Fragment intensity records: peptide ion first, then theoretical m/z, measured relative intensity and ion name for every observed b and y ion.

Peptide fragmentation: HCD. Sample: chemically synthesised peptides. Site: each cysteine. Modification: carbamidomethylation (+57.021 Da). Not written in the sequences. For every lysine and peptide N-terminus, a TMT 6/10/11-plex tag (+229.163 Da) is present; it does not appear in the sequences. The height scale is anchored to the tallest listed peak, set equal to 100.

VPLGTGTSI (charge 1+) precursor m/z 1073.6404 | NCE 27
329.239 (53) = b1,
426.291 (2) = b2,
478.251 (2) = y5,
535.272 (5) = y6,
539.375 (14) = b3,
596.397 (7) = b4,
648.356 (2) = y7,
697.445 (10) = b5,
745.409 (100) = y8,
754.466 (5) = b6,
855.514 (10) = b7,
942.546 (8) = b8

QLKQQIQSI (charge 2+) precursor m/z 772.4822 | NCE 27
132.102 (1) = y1,
347.193 (6) = y3,
358.229 (11) = b1,
460.277 (1) = y4,
471.313 (7) = b2,
478.818 (6) = b4++,
542.848 (29) = b5++,
588.335 (1) = y5,
599.390 (58) = b6++,
663.419 (100) = b7++,
706.935 (54) = b8++,
828.571 (5) = b3,
956.629 (3) = b4,
1073.652 (4) = y7,
1084.688 (3) = b5,
1186.736 (4) = y8,
1197.772 (6) = b6

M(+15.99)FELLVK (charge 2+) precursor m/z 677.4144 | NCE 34
376.276 (100) = y1,
377.206 (39) = b1,
475.344 (53) = y2,
524.274 (9) = b2,
588.428 (46) = y3,
653.317 (22) = b3,
701.512 (41) = y4,
766.401 (15) = b4,
830.555 (18) = y5,
879.485 (17) = b5,
977.623 (29) = y6

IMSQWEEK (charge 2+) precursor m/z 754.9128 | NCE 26
343.254 (79) = b1,
376.276 (50) = y1,
474.295 (51) = b2,
505.318 (42) = y2,
561.327 (25) = b3,
634.361 (34) = y3,
689.385 (42) = b4,
820.440 (51) = y4,
875.465 (27) = b5,
948.499 (20) = y5,
1004.507 (40) = b6,
1035.531 (54) = y6,
1133.550 (35) = b7,
1166.571 (100) = y7

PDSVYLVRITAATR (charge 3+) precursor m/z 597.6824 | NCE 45
175.119 (100) = y1,
260.148 (3) = y5++,
276.167 (6) = y2,
347.204 (8) = y3,
394.741 (3) = y7++,
418.241 (13) = y4,
442.250 (48) = b2,
500.817 (2) = y9++,
519.289 (31) = y5,
529.282 (61) = b3,
580.337 (10) = b8++,
582.348 (8) = y10++,
628.350 (76) = b4,
631.883 (3) = y11++,
632.373 (35) = y6,
675.399 (18) = y12++,
687.403 (11) = b10++,
722.922 (7) = b11++,
732.912 (4) = y13++,
758.440 (3) = b12++,
791.414 (61) = b5,
808.964 (4) = b13++,
904.498 (24) = b6,
1003.566 (10) = b7

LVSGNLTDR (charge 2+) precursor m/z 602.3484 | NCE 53
175.119 (100) = y1,
290.146 (12) = y2,
343.254 (66) = b1,
391.194 (5) = y3,
442.323 (29) = b2,
504.278 (2) = y4,
529.355 (22) = b3,
586.376 (23) = b4,
618.321 (1) = y5,
700.419 (20) = b5,
762.374 (3) = y7,
861.442 (2) = y8

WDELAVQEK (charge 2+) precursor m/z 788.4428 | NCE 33
376.276 (100) = y1,
416.250 (49) = b1,
505.318 (43) = y2,
531.276 (97) = b2,
633.377 (54) = y3,
660.319 (50) = b3,
732.445 (30) = y4,
773.403 (35) = b4,
803.482 (34) = y5,
844.440 (42) = b5,
916.567 (17) = y6,
943.509 (25) = b6,
1045.609 (21) = y7,
1071.567 (11) = b7,
1160.636 (16) = y8,
1200.610 (8) = b8

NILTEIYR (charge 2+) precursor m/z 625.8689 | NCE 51
175.119 (68) = y1,
338.182 (11) = y2,
344.213 (100) = b1,
451.266 (13) = y3,
457.297 (79) = b2,
570.381 (39) = b3,
580.309 (3) = y4,
671.429 (18) = b4,
681.357 (3) = y5,
794.441 (2) = y6,
800.472 (7) = b5

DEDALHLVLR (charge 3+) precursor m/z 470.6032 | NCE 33
175.119 (27) = y1,
288.203 (9) = y2,
319.211 (85) = y5++,
345.197 (6) = b1,
375.753 (3) = y6++,
387.271 (53) = y3,
411.271 (8) = y7++,
455.727 (26) = b6++,
474.240 (5) = b2,
500.355 (100) = y4,
512.269 (6) = b7++,
589.267 (76) = b3,
637.414 (50) = y5,
660.304 (88) = b4,
750.498 (5) = y6,
773.388 (85) = b5

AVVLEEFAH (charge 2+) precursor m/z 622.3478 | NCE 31
156.077 (100) = y1,
227.114 (31) = y2,
301.207 (6) = b1,
374.182 (10) = y3,
400.276 (10) = b2,
499.344 (21) = b3,
503.225 (4) = y4,
612.428 (19) = b4,
741.471 (26) = b5,
870.513 (51) = b6,
1017.582 (33) = b7,
1088.619 (38) = b8

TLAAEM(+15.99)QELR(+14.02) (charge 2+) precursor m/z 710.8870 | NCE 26
189.135 (43) = y1,
302.219 (100) = y2,
331.218 (37) = b1,
444.302 (38) = b2,
515.339 (36) = b3,
586.376 (22) = b4,
706.355 (24) = y5,
715.419 (39) = b5,
835.398 (8) = y6,
862.454 (8) = b6,
906.435 (17) = y7,
977.472 (24) = y8,
990.513 (4) = b7,
1090.556 (26) = y9,
1119.555 (51) = b8,
1232.639 (20) = b9